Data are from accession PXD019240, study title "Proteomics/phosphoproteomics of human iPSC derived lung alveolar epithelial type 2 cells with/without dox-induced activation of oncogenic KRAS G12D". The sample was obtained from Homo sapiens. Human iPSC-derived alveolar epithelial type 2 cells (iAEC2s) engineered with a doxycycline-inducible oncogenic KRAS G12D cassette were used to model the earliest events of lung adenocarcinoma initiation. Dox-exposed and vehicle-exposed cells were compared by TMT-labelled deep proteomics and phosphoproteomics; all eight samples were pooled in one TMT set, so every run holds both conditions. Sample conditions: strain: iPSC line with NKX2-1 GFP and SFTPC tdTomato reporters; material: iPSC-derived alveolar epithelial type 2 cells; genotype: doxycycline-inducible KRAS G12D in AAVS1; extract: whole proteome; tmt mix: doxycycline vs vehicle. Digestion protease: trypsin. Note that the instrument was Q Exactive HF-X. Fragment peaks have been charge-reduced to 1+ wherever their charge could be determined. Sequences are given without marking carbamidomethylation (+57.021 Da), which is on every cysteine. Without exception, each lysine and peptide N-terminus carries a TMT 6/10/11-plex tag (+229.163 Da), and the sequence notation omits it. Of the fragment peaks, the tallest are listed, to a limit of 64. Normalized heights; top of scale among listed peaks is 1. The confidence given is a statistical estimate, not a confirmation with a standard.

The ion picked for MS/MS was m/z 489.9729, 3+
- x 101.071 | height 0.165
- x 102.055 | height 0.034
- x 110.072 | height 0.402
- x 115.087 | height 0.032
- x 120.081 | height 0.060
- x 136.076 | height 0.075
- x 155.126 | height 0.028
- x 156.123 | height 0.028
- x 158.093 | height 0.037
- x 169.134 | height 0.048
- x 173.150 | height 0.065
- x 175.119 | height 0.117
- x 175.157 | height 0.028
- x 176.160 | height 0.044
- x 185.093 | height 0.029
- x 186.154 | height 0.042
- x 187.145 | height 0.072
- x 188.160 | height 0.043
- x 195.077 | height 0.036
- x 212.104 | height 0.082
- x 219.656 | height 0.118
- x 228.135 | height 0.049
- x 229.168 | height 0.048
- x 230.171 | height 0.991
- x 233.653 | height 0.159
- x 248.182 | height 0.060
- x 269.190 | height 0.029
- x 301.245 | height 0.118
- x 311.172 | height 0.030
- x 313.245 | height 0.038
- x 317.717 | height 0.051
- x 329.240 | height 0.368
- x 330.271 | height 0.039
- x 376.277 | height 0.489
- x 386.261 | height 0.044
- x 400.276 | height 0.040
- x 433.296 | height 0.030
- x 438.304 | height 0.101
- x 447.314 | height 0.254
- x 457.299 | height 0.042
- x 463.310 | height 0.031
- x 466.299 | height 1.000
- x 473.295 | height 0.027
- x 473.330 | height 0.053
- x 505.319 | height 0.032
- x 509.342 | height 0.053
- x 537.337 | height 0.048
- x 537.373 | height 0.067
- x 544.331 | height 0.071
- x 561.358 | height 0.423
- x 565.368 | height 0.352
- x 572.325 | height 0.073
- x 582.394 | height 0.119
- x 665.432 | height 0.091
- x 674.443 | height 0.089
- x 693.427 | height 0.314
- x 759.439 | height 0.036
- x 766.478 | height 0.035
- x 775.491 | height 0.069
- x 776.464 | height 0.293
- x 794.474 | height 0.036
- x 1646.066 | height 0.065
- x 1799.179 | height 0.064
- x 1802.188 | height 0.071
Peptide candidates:
1) VHVQTINAK	very high
Mods: only the fixed ones; Intensity explained: 74%; Protein: HAUS augmin-like complex subunit 2 (HAUS2, Q9NVX0); Organism: Homo sapiens
Interpreted peaks:
* 101.071 = immonium Q
* 110.072 = immonium H
* 228.135 = int VQ
* 230.171 = intact tag
* 233.653 = b2^2
* 301.245 = a1
* 329.240 = b1
* 376.277 = y1
* 438.304 = a2
* 447.314 = y2
* 466.299 = b2
* 537.373 = a3
* 544.331 = y3-NH3
* 561.358 = y3
* 565.368 = b3
* 665.432 = a4
* 674.443 = y4
* 693.427 = b4
* 766.478 = a5
* 775.491 = y5
* 776.464 = b5-H2O
* 794.474 = b5